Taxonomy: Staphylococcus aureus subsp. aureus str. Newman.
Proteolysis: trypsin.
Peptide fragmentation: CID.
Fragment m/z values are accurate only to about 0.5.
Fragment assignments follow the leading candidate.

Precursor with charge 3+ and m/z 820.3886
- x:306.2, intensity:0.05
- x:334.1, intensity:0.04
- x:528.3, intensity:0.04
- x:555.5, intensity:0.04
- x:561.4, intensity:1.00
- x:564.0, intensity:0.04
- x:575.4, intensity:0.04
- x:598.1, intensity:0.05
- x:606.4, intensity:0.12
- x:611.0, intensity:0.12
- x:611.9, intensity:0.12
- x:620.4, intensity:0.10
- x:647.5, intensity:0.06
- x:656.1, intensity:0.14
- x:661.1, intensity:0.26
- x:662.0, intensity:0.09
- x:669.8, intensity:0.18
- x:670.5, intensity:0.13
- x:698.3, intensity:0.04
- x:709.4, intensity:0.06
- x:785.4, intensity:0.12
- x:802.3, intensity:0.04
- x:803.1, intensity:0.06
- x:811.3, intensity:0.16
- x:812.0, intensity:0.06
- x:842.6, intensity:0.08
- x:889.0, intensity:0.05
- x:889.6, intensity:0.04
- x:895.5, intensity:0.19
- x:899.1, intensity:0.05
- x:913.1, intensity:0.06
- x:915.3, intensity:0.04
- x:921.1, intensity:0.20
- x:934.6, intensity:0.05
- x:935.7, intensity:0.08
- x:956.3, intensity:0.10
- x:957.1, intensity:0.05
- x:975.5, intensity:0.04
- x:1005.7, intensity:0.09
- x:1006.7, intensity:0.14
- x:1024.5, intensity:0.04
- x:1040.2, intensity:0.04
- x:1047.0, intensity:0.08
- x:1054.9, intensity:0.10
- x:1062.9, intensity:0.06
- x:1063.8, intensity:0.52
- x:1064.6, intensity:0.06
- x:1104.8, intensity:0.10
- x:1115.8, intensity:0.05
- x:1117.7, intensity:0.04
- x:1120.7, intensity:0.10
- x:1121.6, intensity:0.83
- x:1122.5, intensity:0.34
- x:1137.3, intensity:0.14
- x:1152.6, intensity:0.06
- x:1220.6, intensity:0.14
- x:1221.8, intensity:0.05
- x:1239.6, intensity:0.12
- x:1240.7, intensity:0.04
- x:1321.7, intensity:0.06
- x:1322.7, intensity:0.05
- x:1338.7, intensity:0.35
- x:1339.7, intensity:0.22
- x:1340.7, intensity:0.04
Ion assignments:
m/z 306.2: a2
m/z 334.1: b2
m/z 561.4: y9(2+)
m/z 611.0: y10(2+)
m/z 620.4: b9(2+)
m/z 669.8: b10(2+)
m/z 895.5: y7
m/z 899.1: y14(2+)
m/z 956.3: y15(2+)
m/z 1006.7: y16(2+)
m/z 1024.5: y8
m/z 1040.2: b16(2+)
m/z 1063.8: y17(2+)
m/z 1104.8: b17(2+)
m/z 1121.6: y9
m/z 1122.5: y9 13C
m/z 1137.3: y18(2+)
m/z 1220.6: y10
m/z 1221.8: y10 13C
m/z 1239.6: b9
m/z 1240.7: b9 13C
m/z 1321.7: b10-NH3
m/z 1322.7: b10-NH3 13C
m/z 1338.7: b10
m/z 1339.7: b10 13C
First choice: WFNTNYHYIVPEWDNVEPK(+8) (99%)
Mass error: -1.4 ppm; Order not shown by the fragments: Y6-I9, W13-V16, P18-K19